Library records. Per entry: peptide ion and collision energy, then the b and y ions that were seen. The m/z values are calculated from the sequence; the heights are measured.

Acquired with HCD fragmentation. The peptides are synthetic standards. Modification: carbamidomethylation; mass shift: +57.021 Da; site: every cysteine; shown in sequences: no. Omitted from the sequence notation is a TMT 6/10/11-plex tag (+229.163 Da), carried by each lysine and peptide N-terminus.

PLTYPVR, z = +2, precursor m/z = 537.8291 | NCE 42
mz:175.1190, intensity:100, ion:y1
mz:274.1874, intensity:2, ion:y2
mz:327.2230, intensity:2, ion:b1
mz:371.2401, intensity:23, ion:y3
mz:440.3070, intensity:27, ion:b2
mz:534.3035, intensity:10, ion:y4
mz:541.3547, intensity:62, ion:b3
mz:635.3511, intensity:10, ion:y5
mz:704.4180, intensity:43, ion:b4
mz:748.4352, intensity:7, ion:y6
mz:801.4708, intensity:4, ion:b5

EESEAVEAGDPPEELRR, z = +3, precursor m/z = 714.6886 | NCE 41
mz:175.1190, intensity:38, ion:y1
mz:222.6557, intensity:3, ion:y3++
mz:287.1770, intensity:3, ion:y4++
mz:331.2201, intensity:7, ion:y2
mz:351.6983, intensity:2, ion:y5++
mz:359.2128, intensity:12, ion:b1
mz:400.2247, intensity:63, ion:y6++
mz:444.3041, intensity:4, ion:y3
mz:448.7511, intensity:100, ion:y7++
mz:488.2554, intensity:17, ion:b2
mz:573.3467, intensity:2, ion:y4
mz:575.2874, intensity:9, ion:b3
mz:704.3300, intensity:38, ion:b4
mz:775.3671, intensity:53, ion:b5
mz:799.4421, intensity:17, ion:y6
mz:874.4355, intensity:18, ion:b6
mz:896.4948, intensity:13, ion:y7
mz:1003.4781, intensity:14, ion:b7
mz:1074.5153, intensity:5, ion:b8
mz:1131.5367, intensity:3, ion:b9
mz:1246.5636, intensity:15, ion:b10

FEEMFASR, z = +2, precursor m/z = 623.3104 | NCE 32
mz:175.1190, intensity:75, ion:y1
mz:262.1510, intensity:8, ion:y2
mz:333.1881, intensity:8, ion:y3
mz:377.2386, intensity:26, ion:b1
mz:480.2565, intensity:9, ion:y4
mz:506.2812, intensity:31, ion:b2
mz:611.2970, intensity:49, ion:y5
mz:635.3238, intensity:70, ion:b3
mz:740.3396, intensity:40, ion:y6
mz:766.3643, intensity:100, ion:b4
mz:869.3822, intensity:41, ion:y7
mz:913.4327, intensity:75, ion:b5
mz:984.4698, intensity:62, ion:b6
mz:1071.5018, intensity:44, ion:b7

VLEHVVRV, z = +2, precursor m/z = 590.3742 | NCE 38
mz:118.0863, intensity:2, ion:y1
mz:274.1874, intensity:11, ion:y2
mz:329.2386, intensity:38, ion:b1
mz:354.7157, intensity:100, ion:b4++
mz:373.2558, intensity:8, ion:y3
mz:404.2499, intensity:40, ion:b5++
mz:426.2585, intensity:1, ion:y7++
mz:442.3227, intensity:15, ion:b2
mz:453.7841, intensity:11, ion:b6++
mz:472.3242, intensity:6, ion:y4
mz:531.8347, intensity:25, ion:b7++
mz:571.3653, intensity:57, ion:b3
mz:609.3831, intensity:37, ion:y5
mz:708.4242, intensity:35, ion:b4
mz:738.4257, intensity:9, ion:y6
mz:807.4926, intensity:15, ion:b5
mz:851.5098, intensity:27, ion:y7
mz:906.5610, intensity:7, ion:b6

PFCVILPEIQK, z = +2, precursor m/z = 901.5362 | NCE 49
mz:327.2230, intensity:5, ion:b1
mz:376.2757, intensity:38, ion:y1
mz:474.2914, intensity:42, ion:b2
mz:504.3343, intensity:19, ion:y2
mz:617.4184, intensity:11, ion:y3
mz:634.3220, intensity:100, ion:b3
mz:733.3904, intensity:48, ion:b4
mz:746.4610, intensity:2, ion:y4
mz:843.5137, intensity:11, ion:y5
mz:846.4745, intensity:18, ion:b5
mz:956.5978, intensity:1, ion:y6
mz:959.5586, intensity:4, ion:b6

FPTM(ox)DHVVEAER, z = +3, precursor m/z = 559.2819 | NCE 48
mz:175.1190, intensity:61, ion:y1
mz:304.1616, intensity:3, ion:y2
mz:375.1987, intensity:36, ion:y3
mz:377.2386, intensity:100, ion:b1
mz:420.2221, intensity:4, ion:y7++
mz:474.2914, intensity:6, ion:b2
mz:487.7338, intensity:5, ion:b6++
mz:504.2412, intensity:23, ion:y4
mz:575.3391, intensity:26, ion:b3
mz:603.3097, intensity:76, ion:y5
mz:702.3781, intensity:45, ion:y6
mz:722.3745, intensity:4, ion:b4
mz:837.4014, intensity:9, ion:b5
mz:839.4370, intensity:14, ion:y7
mz:954.4639, intensity:4, ion:y8

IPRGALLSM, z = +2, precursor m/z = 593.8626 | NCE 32
mz:150.0583, intensity:17, ion:y1
mz:237.0903, intensity:36, ion:y2
mz:327.2184, intensity:3, ion:b4++
mz:343.2543, intensity:41, ion:b1
mz:350.1744, intensity:5, ion:y3
mz:362.7370, intensity:4, ion:b5++
mz:419.2790, intensity:11, ion:b6++
mz:475.8211, intensity:35, ion:b7++
mz:519.3371, intensity:53, ion:b8++
mz:724.4667, intensity:2, ion:b5
mz:837.5508, intensity:12, ion:b6
mz:844.4709, intensity:100, ion:y8
mz:950.6348, intensity:22, ion:b7
mz:1037.6669, intensity:6, ion:b8

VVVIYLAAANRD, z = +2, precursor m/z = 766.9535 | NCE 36
mz:134.0448, intensity:4, ion:y1
mz:290.1459, intensity:5, ion:y2
mz:329.2386, intensity:100, ion:b1
mz:428.3070, intensity:64, ion:b2
mz:527.3754, intensity:62, ion:b3
mz:617.3002, intensity:16, ion:y6
mz:640.4595, intensity:43, ion:b4
mz:700.4348, intensity:19, ion:b11++
mz:730.3842, intensity:15, ion:y7
mz:803.5228, intensity:36, ion:b5
mz:893.4476, intensity:31, ion:y8
mz:916.6069, intensity:15, ion:b6
mz:987.6440, intensity:12, ion:b7
mz:1006.5316, intensity:34, ion:y9
mz:1058.6812, intensity:8, ion:b8
mz:1105.6000, intensity:31, ion:y10
mz:1204.6685, intensity:53, ion:y11

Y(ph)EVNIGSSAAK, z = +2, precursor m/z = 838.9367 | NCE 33
mz:376.2757, intensity:59, ion:y1
mz:447.3128, intensity:40, ion:y2
mz:473.1999, intensity:28, ion:b1
mz:518.3500, intensity:25, ion:y3
mz:602.2424, intensity:53, ion:b2
mz:605.3820, intensity:24, ion:y4
mz:692.4140, intensity:19, ion:y5
mz:701.3109, intensity:42, ion:b3
mz:749.4355, intensity:100, ion:y6
mz:815.3538, intensity:67, ion:b4
mz:862.5195, intensity:30, ion:y7
mz:928.4379, intensity:54, ion:b5
mz:976.5625, intensity:39, ion:y8
mz:985.4594, intensity:15, ion:b6
mz:1072.4913, intensity:4, ion:b7
mz:1075.6309, intensity:18, ion:y9
mz:1204.6735, intensity:12, ion:y10
mz:1230.5605, intensity:7, ion:b9
mz:1301.5977, intensity:17, ion:b10

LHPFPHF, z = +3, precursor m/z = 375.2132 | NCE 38
mz:166.0863, intensity:14, ion:y1
mz:240.6602, intensity:8, ion:b2++
mz:289.1866, intensity:6, ion:b3++
mz:303.1452, intensity:53, ion:y2
mz:322.6632, intensity:2, ion:y5++
mz:343.2543, intensity:100, ion:b1
mz:362.7208, intensity:2, ion:b4++
mz:400.1979, intensity:21, ion:y3
mz:480.3132, intensity:77, ion:b2
mz:547.2664, intensity:2, ion:y4
mz:577.3660, intensity:3, ion:b3
mz:724.4344, intensity:4, ion:b4

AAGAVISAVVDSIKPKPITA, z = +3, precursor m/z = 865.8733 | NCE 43
mz:191.1026, intensity:4, ion:y2
mz:301.2073, intensity:38, ion:b1
mz:372.2444, intensity:22, ion:b2
mz:401.2395, intensity:6, ion:y4
mz:429.2659, intensity:29, ion:b3
mz:500.3030, intensity:83, ion:b4
mz:599.3714, intensity:100, ion:b5
mz:606.9077, intensity:9, ion:y7++
mz:663.4497, intensity:2, ion:y8++
mz:706.9657, intensity:15, ion:y9++
mz:712.4555, intensity:35, ion:b6
mz:758.4974, intensity:8, ion:y5
mz:764.4792, intensity:2, ion:y10++
mz:799.4875, intensity:23, ion:b7
mz:814.0134, intensity:2, ion:y11++
mz:855.5501, intensity:42, ion:y6
mz:870.5247, intensity:21, ion:b8
mz:871.0349, intensity:12, ion:b14++
mz:942.5822, intensity:4, ion:y14++
mz:969.5930, intensity:16, ion:b9
mz:1068.6615, intensity:7, ion:b10
mz:1183.6884, intensity:13, ion:b11
mz:1212.8080, intensity:8, ion:y7
mz:1270.7205, intensity:4, ion:b12
mz:1383.8044, intensity:1, ion:b13
mz:1412.9241, intensity:2, ion:y9
mz:1527.9510, intensity:2, ion:y10
mz:1627.0194, intensity:1, ion:y11

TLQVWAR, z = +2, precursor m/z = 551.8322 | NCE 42
mz:175.1190, intensity:74, ion:y1
mz:246.1561, intensity:10, ion:y2
mz:331.2179, intensity:28, ion:b1
mz:432.2354, intensity:10, ion:y3
mz:444.3019, intensity:34, ion:b2
mz:531.3038, intensity:9, ion:y4
mz:572.3605, intensity:100, ion:b3
mz:659.3624, intensity:7, ion:y5
mz:671.4290, intensity:43, ion:b4
mz:772.4464, intensity:11, ion:y6
mz:857.5082, intensity:5, ion:b5

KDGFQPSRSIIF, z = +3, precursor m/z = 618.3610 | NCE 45
mz:166.0863, intensity:17, ion:y1
mz:279.1703, intensity:8, ion:y2
mz:294.2177, intensity:11, ion:b1++
mz:351.7312, intensity:100, ion:b2++
mz:361.7134, intensity:1, ion:y6++
mz:380.2419, intensity:28, ion:b3++
mz:453.7761, intensity:32, ion:b4++
mz:474.2691, intensity:1, ion:y8++
mz:479.2864, intensity:4, ion:y4
mz:517.8054, intensity:61, ion:b5++
mz:566.3318, intensity:4, ion:b6++
mz:587.4281, intensity:3, ion:b1
mz:609.8478, intensity:12, ion:b7++
mz:635.3875, intensity:2, ion:y5
mz:687.8983, intensity:3, ion:b8++
mz:702.4550, intensity:6, ion:b2
mz:722.4196, intensity:6, ion:y6
mz:731.4144, intensity:1, ion:b9++
mz:759.4765, intensity:2, ion:b3
mz:819.4723, intensity:16, ion:y7
mz:906.5449, intensity:4, ion:b4
mz:947.5309, intensity:2, ion:y8
mz:1034.6035, intensity:6, ion:b5
mz:1094.5994, intensity:2, ion:y9
mz:1151.6207, intensity:16, ion:y10
mz:1266.6477, intensity:3, ion:y11

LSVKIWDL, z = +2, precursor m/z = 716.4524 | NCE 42
mz:132.1019, intensity:1, ion:y1
mz:343.2543, intensity:63, ion:b1
mz:430.2863, intensity:70, ion:b2
mz:443.8099, intensity:100, ion:b4++
mz:500.3520, intensity:44, ion:b5++
mz:529.3547, intensity:47, ion:b3
mz:593.3916, intensity:15, ion:b6++
mz:650.9051, intensity:58, ion:b7++
mz:886.6126, intensity:7, ion:b4
mz:903.5501, intensity:13, ion:y5
mz:1002.6185, intensity:7, ion:y6
mz:1089.6505, intensity:16, ion:y7